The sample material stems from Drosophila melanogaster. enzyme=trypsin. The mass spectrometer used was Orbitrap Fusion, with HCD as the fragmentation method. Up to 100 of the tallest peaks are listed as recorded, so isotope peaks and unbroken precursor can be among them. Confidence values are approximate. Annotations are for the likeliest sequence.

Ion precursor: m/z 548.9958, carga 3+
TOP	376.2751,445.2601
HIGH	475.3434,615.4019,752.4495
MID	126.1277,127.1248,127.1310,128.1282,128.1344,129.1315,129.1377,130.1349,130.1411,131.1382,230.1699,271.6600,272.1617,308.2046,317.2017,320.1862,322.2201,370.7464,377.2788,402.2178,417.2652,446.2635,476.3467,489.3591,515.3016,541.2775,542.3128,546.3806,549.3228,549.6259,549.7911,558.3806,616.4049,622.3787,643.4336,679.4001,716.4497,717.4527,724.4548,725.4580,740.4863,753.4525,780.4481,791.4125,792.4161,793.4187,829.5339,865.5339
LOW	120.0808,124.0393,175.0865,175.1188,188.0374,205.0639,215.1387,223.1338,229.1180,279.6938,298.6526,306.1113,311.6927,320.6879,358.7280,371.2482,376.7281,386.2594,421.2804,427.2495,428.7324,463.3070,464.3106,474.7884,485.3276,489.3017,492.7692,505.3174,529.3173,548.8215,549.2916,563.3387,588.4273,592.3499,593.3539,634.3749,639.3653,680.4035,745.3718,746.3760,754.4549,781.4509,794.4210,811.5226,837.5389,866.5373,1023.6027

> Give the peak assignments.
126.1277: reporter ion, 127.1248: reporter ion, 127.1310: reporter ion, 128.1282: reporter ion, 128.1344: reporter ion, 129.1315: reporter ion, 129.1377: reporter ion, 130.1349: reporter ion, 130.1411: reporter ion, 131.1382: reporter ion, 205.0639: int GM[Oxidation], 215.1387: int LT, 230.1699: whole tag, 272.1617: int LTG, 279.6938: y3-CH4SO 2+, 306.1113: int TGM[Oxidation], 311.6927: y3 2+, 317.2017: b1, 376.2751: y1, 377.2788: y1 iso1, 417.2652: a2, 421.2804: int PPLL, 427.2495: b2-H2O, 445.2601: b2, 446.2635: b2 iso1, 475.3434: y2, 476.3467: y2 iso1, 542.3128: b3, 558.3806: y3-CH4SO, 592.3499: y9-NH3 2+, 615.4019: y4-CH4SO, 616.4049: y4-CH4SO iso1, 622.3787: y3, 639.3653: b4, 679.4001: y4, 680.4035: y4 iso1, 716.4497: y5-CH4SO, 717.4527: y5-CH4SO iso1, 724.4548: a5, 725.4580: a5 iso1, 752.4495: b5, 753.4525: b5 iso1, 754.4549: b5 iso2, 780.4481: y5, 781.4509: y5 iso1, 829.5339: y6-CH4SO, 837.5389: a6, 865.5339: b6, 866.5373: b6 iso1, 1023.6027: b8

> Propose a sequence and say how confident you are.
[TMT6plex]-SQPPLLTGM[Oxidation]VK[TMT6plex]
Chance of being right: 0.99

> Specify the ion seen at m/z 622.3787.
m/z 622.3787 is y3: the last 3 residues (MVK), charge 1+.

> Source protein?
Trehalase (Treh, Q9W2M2), residues 247 to 257; number of other genes with the same peptide: 1.

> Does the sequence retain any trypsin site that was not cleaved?
Count: 0.

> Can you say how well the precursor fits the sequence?
The expected m/z is 548.9968, making the error -1.8 ppm.